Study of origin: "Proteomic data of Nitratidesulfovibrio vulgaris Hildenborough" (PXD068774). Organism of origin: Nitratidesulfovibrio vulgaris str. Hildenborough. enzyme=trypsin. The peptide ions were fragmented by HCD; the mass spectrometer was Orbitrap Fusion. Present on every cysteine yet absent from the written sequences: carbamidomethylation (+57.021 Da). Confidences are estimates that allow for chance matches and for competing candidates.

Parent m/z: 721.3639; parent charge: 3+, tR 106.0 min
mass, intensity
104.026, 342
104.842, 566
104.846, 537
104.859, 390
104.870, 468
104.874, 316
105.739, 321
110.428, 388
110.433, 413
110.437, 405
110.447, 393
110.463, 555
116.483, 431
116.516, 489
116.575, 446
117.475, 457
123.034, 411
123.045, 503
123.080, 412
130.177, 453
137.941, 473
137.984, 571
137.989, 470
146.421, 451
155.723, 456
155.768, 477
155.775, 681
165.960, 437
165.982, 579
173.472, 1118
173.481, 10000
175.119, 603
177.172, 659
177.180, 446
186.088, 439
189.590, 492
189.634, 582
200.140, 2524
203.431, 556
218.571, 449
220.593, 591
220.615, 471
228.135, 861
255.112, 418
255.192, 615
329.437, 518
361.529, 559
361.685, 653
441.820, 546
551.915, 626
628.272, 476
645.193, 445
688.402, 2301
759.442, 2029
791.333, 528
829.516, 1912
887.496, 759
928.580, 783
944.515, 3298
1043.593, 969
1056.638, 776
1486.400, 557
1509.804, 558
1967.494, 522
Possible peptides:
#1 NISSMEEVASAVGQATVLAER	90%
Modified residues: none
Formula: C89H152N26O34S
Calculated mass: 2161.0685 Da
Bond coverage: 8 of 20
From protein: Methyl-accepting chemotaxis protein (DVU_0935, Q72DJ4)
Species: Nitratidesulfovibrio vulgaris
Interpreted peaks: y_9 at 944.515 | a_2 at 200.140 | y_6 at 688.402 | y_7 at 759.442 | y_10 at 1043.593 | b_2 at 228.135 | y_8 at 887.496 | y_1 at 175.119 | b_7 at 791.333